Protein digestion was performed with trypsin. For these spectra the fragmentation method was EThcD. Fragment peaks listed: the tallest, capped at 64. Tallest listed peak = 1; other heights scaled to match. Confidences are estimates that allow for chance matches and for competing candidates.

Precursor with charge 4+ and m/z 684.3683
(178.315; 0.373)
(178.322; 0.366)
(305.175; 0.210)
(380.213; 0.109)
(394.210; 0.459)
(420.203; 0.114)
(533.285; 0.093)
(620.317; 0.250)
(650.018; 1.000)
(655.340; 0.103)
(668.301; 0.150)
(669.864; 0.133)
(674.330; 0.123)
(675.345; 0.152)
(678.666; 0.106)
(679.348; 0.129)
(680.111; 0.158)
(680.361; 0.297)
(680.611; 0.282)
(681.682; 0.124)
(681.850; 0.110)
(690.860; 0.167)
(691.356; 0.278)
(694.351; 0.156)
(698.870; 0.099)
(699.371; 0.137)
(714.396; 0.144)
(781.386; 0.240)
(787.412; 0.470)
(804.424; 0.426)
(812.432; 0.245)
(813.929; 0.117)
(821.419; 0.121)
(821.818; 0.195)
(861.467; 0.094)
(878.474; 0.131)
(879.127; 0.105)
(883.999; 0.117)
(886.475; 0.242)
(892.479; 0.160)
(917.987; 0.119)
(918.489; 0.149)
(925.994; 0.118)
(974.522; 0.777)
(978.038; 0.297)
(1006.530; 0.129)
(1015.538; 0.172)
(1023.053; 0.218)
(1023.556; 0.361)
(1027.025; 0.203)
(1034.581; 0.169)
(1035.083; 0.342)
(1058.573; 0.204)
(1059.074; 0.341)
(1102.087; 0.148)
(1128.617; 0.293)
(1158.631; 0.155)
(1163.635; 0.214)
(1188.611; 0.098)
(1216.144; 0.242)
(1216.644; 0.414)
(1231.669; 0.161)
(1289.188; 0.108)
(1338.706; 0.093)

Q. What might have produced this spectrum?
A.
1. MRDLSALPNLNVALIQTSLAWHDR | 99%

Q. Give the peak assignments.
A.
mz,ion
812.432,y14++
974.522,y17++
650.018,y17+++
668.301,z5
781.386,z6
917.987,z16++
1023.053,z18++
1058.573,z19++
1102.087,z20++
1158.631,z21++
1216.144,z22++
674.330,b6
787.412,b7
394.210,b7++
305.175,c2
420.203,c3
533.285,c4
620.317,c5
691.356,c6
1015.538,c9
1128.617,c10
883.999,c16++
978.038,c18++
1034.581,c19++
1231.669,c22++
1289.188,c23++
680.111,parent-NH3++++
680.361,parent-NH3++++ M+1
680.611,parent-NH3++++ M+2
918.489,z16++ M+1
1023.556,z18++ M+1
1035.083,c19++ M+1
1059.074,z19++ M+1
1216.644,z22++ M+1

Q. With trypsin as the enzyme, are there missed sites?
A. The missed-cleavage count is 1, with no cut after R2.